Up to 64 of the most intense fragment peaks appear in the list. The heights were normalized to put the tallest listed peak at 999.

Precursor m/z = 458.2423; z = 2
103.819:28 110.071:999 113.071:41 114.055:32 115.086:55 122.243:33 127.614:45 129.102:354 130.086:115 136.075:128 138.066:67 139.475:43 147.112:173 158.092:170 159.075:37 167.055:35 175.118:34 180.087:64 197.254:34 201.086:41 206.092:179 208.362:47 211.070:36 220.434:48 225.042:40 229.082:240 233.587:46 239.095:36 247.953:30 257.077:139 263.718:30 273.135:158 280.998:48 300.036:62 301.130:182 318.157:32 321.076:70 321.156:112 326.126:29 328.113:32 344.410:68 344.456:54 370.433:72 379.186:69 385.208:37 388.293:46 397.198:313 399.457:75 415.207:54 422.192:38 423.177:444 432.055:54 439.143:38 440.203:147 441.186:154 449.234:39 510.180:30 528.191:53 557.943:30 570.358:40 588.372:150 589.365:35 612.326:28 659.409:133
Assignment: [+26.0157]-DDAEALKK
Reliability: 80%
Precursor neutral mass: 914.470 Da
Annotated peaks:
103.819 28 unknown
110.071 999 unknown
113.071 41 unknown
114.055 32 a1
115.086 55 unknown
122.243 33 unknown
127.614 45 unknown
129.102 354 y1-H2O
130.086 115 y1-NH3
136.075 128 unknown
138.066 67 unknown
139.475 43 unknown
147.112 173 y1
158.092 170 unknown
159.075 37 unknown
167.055 35 unknown
175.118 34 unknown
180.087 64 unknown
197.254 34 unknown
201.086 41 unknown
206.092 179 unknown
208.362 47 unknown
211.070 36 unknown
220.434 48 unknown
225.042 40 unknown
229.082 240 a2
233.587 46 unknown
239.095 36 unknown
247.953 30 unknown
257.077 139 b2
263.718 30 unknown
273.135 158 unknown
280.998 48 unknown
300.036 62 unknown
301.130 182 unknown
318.157 32 unknown
321.076 70 unknown
321.156 112 unknown
326.126 29 unknown
328.113 32 b3
344.410 68 unknown
344.456 54 unknown
370.433 72 unknown
379.186 69 unknown
385.208 37 unknown
388.293 46 y3
397.198 313 unknown
399.457 75 unknown
415.207 54 unknown
422.192 38 unknown
423.177 444 unknown
432.055 54 unknown
439.143 38 b4-H2O
440.203 147 unknown
441.186 154 unknown
449.234 39 parent-H2O++
510.180 30 b5-H2O
528.191 53 b5
557.943 30 unknown
570.358 40 y5-H2O
588.372 150 y5
589.365 35 unknown
612.326 28 unknown
659.409 133 y6

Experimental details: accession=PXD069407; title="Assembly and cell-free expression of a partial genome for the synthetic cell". Recorded for this sample: material: cell-free expression reaction (PURE system); time: 16 h at 37 °C; extract: tryptic digest. The digestion used trypsin. The peptides were measured on Q Exactive.